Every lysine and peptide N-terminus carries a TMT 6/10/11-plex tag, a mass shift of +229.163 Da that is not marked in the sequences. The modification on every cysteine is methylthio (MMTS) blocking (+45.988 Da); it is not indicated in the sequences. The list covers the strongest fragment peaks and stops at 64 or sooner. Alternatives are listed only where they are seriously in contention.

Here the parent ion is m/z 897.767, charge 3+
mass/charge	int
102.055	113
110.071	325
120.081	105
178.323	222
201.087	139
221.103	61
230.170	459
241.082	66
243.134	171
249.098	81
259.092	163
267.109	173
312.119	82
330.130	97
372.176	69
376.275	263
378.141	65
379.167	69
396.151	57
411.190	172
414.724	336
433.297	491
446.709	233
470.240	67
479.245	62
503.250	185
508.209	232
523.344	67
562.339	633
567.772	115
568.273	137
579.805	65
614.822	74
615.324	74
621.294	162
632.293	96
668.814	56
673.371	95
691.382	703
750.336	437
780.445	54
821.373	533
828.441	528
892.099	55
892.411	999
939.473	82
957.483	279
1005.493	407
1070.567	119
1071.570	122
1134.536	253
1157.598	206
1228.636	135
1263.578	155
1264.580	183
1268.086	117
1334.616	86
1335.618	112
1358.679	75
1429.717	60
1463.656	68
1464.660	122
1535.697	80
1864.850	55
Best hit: CELQ(deam)AALEEAEASLEHEEGK
Certainty: toss-up, 50%
Alternative assignments: CEIQ(deam)AALEEAEASLEHEEGK - toss-up, 50%
These differ only by I and L, which have the same mass.
Observed mass: 2690.279 Da
Peak assignments for the first candidate:
892.411 → b6
691.382 → y4
562.339 → y3
821.373 → b5
828.441 → y5
433.297 → y2
230.170 → cleaved tag
750.336 → b4
1005.493 → b7
414.724 → y5(2+)
110.071 → imm H
957.483 → y6
376.275 → y1
1134.536 → b8
508.209 → b2
1157.598 → y8
1264.580 → b9 M+1
267.109 → internal-EH
243.134 → internal-EL
259.092 → internal-EE
621.294 → b3
1263.578 → b9
201.087 → internal-Q(deam)A
1228.636 → y9
1071.570 → y7 M+1
1070.567 → y7
102.055 → imm E
1335.618 → b10 M+1
330.130 → internal-EEA
673.371 → y4-H2O
1334.616 → b10
312.119 → internal-EEA-H2O
939.473 → y6-H2O
249.098 → internal-EH-H2O
615.324 → y9(2+) M+1
614.822 → y9(2+)
379.167 → b1
372.176 → internal-ELQ(deam)
1463.656 → b11
470.240 → y6-H2O(2+)
241.082 → internal-EE-H2O
378.141 → internal-EHE-H2O
479.245 → y6(2+)
396.151 → internal-EHE
892.099 → precursor-NH3(3+)

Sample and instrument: The sample was sourced from Mus musculus. Recorded for this sample: strain: C57BL/6J; material: quadriceps muscle; extract: TiO2 phosphopeptide enrichment (acetyl-lysine flow-through); sex: female; mixed groups: young, aged, aged + Corylin, pooled reference. Proteins were cut into peptides with trypsin. For these measurements the instrument was Orbitrap Fusion Lumos.